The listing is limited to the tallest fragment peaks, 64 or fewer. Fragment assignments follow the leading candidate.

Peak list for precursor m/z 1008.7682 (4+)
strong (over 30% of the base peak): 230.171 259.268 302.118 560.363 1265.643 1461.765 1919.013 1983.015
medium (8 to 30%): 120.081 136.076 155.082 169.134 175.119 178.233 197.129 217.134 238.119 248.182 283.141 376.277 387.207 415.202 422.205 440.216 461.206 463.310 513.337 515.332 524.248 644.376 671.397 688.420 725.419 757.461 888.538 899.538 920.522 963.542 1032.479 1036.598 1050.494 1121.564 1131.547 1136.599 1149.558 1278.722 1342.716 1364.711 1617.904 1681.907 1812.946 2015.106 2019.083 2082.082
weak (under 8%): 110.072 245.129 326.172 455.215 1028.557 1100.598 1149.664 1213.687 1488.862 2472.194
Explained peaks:
* 376.277 = y1 +K[TMT6plex]
* 463.310 = y2 +S
* 560.363 = y3 +P
* 688.420 = y4 +Q
* 888.538 = y6 +SL
* 963.542 = b4
* 1100.598 = b5 +H
* 1213.687 = b6 +I
* 1342.716 = b7 +E
* 1681.907 = b10 +PIE
* 1983.015 = b12 +WD
* 2082.082 = b13 +V
* 2472.194 = b16 +M[Oxidation]EN
* 671.397 = y4-NH3
* 899.538 = b4-CH4SO
* 1036.598 = b5-CH4SO
* 1278.722 = b7-CH4SO
* 1488.862 = b9-CH4SO
* 1617.904 = b10-CH4SO
* 1919.013 = b12-CH4SO
* 461.206 = int. PFTD
* 110.072 = H immonium
* 120.081 = F immonium
* 230.171 = cleaved tag
Matches: {"[TMT6plex]-M[Oxidation]K[TMT6plex]NDHIEPIEWDVM[Oxidation]ENPFTDLVSLQPSK[TMT6plex]": "90%"}
Molecular formula: C171[13C]12H286N39[15N]3O55S2 | Calculated mass: 4031.0629 Da | Intensity explained: 41% | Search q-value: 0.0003 | Protein: Putative isomerase YitF (yitF, O06741) | Location: 314-341 | Neutral mass: 4031.044 Da

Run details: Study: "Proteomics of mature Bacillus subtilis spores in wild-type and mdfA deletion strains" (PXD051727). Species: Bacillus subtilis PY79. Sample conditions: strain: PY79; material: mature spores; extract: high pH reversed-phase peptide fraction; fraction: 5. Peptides were produced with trypsin as the protease. Source instrument: Orbitrap Fusion.